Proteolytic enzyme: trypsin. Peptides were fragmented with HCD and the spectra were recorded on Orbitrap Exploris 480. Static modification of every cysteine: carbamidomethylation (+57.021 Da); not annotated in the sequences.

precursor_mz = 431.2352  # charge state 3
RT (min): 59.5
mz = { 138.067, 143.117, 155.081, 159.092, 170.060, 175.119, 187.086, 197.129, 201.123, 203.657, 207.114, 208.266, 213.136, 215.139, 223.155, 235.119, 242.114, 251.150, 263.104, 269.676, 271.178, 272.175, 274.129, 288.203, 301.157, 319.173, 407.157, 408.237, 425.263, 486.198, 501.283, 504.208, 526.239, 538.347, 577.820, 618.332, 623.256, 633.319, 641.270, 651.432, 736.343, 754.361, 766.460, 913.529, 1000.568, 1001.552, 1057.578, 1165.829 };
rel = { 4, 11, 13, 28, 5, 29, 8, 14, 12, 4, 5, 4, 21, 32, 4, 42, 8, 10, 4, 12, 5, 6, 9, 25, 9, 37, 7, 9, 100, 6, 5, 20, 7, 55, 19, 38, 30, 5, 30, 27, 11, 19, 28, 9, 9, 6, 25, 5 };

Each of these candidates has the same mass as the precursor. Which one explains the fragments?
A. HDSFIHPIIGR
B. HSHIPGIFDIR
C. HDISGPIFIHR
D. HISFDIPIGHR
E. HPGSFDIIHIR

Result: E, HPGSFDIIHIR. Count the b and y ions that match: 2 for A, 3 for B, 4 for C, 3 for D and 16 for E.

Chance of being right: 0.99
Identified fragments: 175.119 y_1, 288.203 y_2, 425.263 y_3, 213.136 y_3²⁺, 538.347 y_4, 269.676 y_4²⁺, 651.432 y_5, 766.460 y_6, 913.529 y_7, 1000.568 y_8, 1057.578 y_9, 577.820 y_10²⁺, 235.119 b_2, 526.239 b_5, 641.270 b_6, 754.361 b_7, 271.178 y_2-NH3, 408.237 y_3-NH3, 274.129 b_3-H2O, 623.256 b_6-H2O, 736.343 b_7-H2O, 155.081 internal PG, 223.155 internal IH-CO, 242.114 internal PGS, 251.150 internal IH, 263.104 internal FD, 407.157 internal GSFD, 504.208 internal PGSFD